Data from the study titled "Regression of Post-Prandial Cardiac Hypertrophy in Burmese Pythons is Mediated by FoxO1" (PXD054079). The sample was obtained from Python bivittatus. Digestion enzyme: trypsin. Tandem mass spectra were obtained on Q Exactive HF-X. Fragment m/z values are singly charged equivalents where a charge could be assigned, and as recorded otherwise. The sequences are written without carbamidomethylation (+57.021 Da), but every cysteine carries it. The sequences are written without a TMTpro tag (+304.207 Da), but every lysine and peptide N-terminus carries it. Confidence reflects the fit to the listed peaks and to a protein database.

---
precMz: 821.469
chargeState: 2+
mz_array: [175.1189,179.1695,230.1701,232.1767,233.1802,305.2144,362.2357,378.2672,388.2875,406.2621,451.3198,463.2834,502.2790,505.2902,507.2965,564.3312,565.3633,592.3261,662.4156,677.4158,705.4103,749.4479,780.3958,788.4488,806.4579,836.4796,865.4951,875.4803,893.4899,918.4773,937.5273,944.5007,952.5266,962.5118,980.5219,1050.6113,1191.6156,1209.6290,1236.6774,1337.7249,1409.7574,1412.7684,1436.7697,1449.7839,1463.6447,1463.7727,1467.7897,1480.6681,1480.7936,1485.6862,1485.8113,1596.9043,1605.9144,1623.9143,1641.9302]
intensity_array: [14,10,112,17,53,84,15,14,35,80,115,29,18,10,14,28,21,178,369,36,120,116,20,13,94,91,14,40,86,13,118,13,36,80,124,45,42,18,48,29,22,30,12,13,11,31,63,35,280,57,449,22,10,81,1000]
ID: TGEITSSPNK
Confidence: 0.99
Modified residues: only the fixed ones
Molecular formula: C58[13C]14H122N14[15N]4O24
Calculated mass: 1640.9230 Da
Backbone bonds with an ion: 9 of 9
From protein: Nuclear protein localization protein 4 homolog (NPLOC4, A0A9F2KUK2)
Precursor neutral mass: 1640.923 Da
Residues the ladder does not order: none
Peak identities: 305.2144 [cleaved tag], 378.2672 [a1], 406.2621 [b1], 451.3198 [y1], 463.2834 [b2], 564.3312 [a3], 565.3633 [y2], 592.3261 [b3], 662.4156 [y3], 677.4158 [a4], 705.4103 [b4], 749.4479 [y4], 788.4488 [b5-H2O], 806.4579 [b5], 836.4796 [y5], 865.4951 [a6], 875.4803 [b6-H2O], 893.4899 [b6], 937.5273 [y6], 952.5266 [a7], 962.5118 [b7-H2O], 980.5219 [b7], 1050.6113 [y7], 1191.6156 [b9], 1236.6774 [y9], 1641.9302 [prec]